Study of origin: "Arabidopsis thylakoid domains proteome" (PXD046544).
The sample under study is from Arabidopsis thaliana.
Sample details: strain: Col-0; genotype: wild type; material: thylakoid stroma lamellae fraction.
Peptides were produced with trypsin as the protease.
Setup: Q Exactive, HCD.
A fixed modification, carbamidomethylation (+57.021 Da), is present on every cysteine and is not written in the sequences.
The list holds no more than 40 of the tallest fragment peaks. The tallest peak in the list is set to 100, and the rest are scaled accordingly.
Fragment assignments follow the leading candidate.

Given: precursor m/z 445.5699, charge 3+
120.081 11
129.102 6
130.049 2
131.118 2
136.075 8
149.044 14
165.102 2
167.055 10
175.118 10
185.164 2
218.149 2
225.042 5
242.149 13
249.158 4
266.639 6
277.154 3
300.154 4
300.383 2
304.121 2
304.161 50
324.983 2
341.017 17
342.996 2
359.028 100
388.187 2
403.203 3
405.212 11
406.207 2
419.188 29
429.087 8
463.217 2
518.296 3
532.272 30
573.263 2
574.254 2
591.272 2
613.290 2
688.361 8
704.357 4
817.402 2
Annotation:
- y1 +R, 175.118
- y2 +E, 304.161
- y3 +D, 419.188
- y4 +I, 532.272
- y4^2, 266.639
- y6 +GV, 688.361
- y7 +E, 817.402
- b2 +LQ, 242.149
- b3 +Y, 405.212
- b4 +L, 518.296
- b6 +EG, 704.357
- b3-NH3, 388.187
- int(YL-CO), 249.158
- int(YL), 277.154
- int(LEG), 300.154
- int(YLEG), 463.217
- Imm-Y, 136.075
Potential peptides:
1) LQYLEGVIDER: 99%
Monoisotopic mass: 1333.6878 Da | Cleavages seen: 9 of 10 | Measured neutral mass: 1333.688 Da | Order taken from the database: L1-Q2